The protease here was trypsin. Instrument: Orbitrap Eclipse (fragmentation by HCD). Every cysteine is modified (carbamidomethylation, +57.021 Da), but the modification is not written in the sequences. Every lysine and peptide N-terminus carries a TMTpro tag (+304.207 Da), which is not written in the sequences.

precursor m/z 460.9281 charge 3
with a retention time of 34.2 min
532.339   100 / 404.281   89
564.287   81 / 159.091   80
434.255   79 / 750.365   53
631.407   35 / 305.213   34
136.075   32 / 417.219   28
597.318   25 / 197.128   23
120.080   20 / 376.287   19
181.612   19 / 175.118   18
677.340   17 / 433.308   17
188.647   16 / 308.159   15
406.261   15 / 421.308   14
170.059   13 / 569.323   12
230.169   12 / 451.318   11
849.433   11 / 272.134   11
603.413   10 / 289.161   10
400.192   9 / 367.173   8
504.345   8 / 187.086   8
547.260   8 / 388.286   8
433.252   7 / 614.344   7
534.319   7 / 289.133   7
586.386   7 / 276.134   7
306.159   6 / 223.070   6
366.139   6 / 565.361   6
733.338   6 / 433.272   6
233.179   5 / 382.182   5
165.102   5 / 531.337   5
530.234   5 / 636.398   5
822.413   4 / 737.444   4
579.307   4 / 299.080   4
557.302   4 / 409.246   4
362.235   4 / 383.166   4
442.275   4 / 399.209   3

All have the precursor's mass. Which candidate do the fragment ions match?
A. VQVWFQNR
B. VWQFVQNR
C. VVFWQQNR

The answer is A. Count of matched b and y ions: 9 for A, 4 for B and 4 for C.

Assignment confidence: 99%
Ions assigned: 120.08 imm F; 159.09 imm W; 175.12 y1+; 272.13 y2-NH3+; 276.13 int(FQ); 289.16 y2+; 305.21 intact tag; 367.17 y5-NH3++; 376.29 a1+; 399.21 y3-H2O+; 400.19 y3-NH3+; 404.28 b1+; 417.22 y3+; 504.35 a2+; 532.34 b2+; 547.26 y4-NH3+; 564.29 y4+; 603.41 a3+; 631.41 b3+; 733.34 y5-NH3+; 750.37 y5+; 849.43 y6+